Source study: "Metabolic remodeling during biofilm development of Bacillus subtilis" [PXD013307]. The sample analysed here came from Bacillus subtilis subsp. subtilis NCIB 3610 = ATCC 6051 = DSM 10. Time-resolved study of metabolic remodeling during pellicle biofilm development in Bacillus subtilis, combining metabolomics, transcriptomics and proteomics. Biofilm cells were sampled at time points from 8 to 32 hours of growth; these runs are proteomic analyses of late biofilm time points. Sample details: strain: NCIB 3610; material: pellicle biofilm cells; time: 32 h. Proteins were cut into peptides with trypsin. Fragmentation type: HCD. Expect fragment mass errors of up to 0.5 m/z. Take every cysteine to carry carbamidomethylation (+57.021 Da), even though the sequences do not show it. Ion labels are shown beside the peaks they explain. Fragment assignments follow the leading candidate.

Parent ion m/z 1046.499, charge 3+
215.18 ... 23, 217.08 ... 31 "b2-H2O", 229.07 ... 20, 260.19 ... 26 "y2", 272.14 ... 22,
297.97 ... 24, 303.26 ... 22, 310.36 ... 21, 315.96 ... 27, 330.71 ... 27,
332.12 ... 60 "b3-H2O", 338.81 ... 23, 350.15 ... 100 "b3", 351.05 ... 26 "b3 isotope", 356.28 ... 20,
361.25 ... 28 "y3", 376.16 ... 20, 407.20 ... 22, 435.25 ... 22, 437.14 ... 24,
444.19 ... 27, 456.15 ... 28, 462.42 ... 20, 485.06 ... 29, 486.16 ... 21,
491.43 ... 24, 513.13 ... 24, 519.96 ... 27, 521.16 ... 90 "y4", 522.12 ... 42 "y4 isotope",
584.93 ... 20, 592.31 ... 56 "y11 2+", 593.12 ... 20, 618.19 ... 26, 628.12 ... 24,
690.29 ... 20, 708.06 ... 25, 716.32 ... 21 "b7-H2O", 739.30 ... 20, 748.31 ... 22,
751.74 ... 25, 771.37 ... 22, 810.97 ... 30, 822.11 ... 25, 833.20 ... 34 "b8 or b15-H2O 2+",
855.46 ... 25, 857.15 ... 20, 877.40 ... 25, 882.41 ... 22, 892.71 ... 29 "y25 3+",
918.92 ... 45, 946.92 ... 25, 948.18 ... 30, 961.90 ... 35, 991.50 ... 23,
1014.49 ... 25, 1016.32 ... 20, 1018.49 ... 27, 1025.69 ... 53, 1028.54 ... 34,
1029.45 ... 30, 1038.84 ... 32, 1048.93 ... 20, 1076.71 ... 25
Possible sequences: {"FSDLGVDVKEDDTM[Oxidation]DITGHGAGNLICTLK": "fairly high, 90%"}
Modified residues: oxidation on M14
Elemental formula: C132H213N35O49S2
Explained intensity: 29%
Organism: Bacillus subtilis
Neutral mass: 3136.475 Da